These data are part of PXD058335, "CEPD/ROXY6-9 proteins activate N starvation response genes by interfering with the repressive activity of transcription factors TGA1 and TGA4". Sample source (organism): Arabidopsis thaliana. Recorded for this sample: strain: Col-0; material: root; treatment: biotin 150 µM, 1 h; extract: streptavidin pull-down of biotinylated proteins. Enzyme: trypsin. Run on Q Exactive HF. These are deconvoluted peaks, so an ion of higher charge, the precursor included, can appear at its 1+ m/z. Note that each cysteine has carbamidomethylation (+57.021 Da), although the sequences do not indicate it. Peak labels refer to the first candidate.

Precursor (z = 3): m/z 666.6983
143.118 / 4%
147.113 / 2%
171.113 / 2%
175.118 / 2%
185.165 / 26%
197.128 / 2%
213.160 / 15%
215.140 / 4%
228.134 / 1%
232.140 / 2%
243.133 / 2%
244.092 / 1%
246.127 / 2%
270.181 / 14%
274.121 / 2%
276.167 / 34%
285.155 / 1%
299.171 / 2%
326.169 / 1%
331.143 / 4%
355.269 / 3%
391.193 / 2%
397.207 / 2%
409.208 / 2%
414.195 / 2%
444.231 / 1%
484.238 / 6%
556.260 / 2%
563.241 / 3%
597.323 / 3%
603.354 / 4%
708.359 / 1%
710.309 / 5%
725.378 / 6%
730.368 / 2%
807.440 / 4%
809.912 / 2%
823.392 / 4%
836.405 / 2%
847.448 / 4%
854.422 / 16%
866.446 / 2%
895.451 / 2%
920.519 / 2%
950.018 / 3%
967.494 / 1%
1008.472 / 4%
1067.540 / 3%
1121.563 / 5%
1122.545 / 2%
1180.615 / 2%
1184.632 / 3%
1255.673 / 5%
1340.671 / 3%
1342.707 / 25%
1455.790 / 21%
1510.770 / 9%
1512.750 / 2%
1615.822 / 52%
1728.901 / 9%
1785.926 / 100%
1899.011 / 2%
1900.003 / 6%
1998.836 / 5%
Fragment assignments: y(1) +R at 175.118, y(2) +T at 276.167, y(3) +D at 391.193, y(6) +PLE at 730.368, y(10) at 1184.632, y(11) +A at 1255.673, y(12) +S at 1342.707, y(13) +L at 1455.790, y(14) +C at 1615.822, y(15) +L at 1728.901, y(16) +G at 1785.926, y(17) +L at 1899.011, b(2) +VL at 213.160, b(3) +G at 270.181, a(2) at 185.165, internal LG-CO at 143.118, internal LG at 171.113, internal LE-CO at 215.140, internal LN at 228.134, internal LE at 243.133, internal LC-CO at 246.127, internal LC at 274.121, internal ALN at 299.171, internal GLC at 331.143, internal PLEDT at 556.260
Leading candidate: VLGLCLSAALNRPLEDTR (almost certain, 99%)
Modified residues: only the fixed ones
Chemical formula: C85H148N26O27S
Precursor mass error: +0.1 ppm
Explained intensity: 72%
Backbone bonds with an ion: 12 of 17
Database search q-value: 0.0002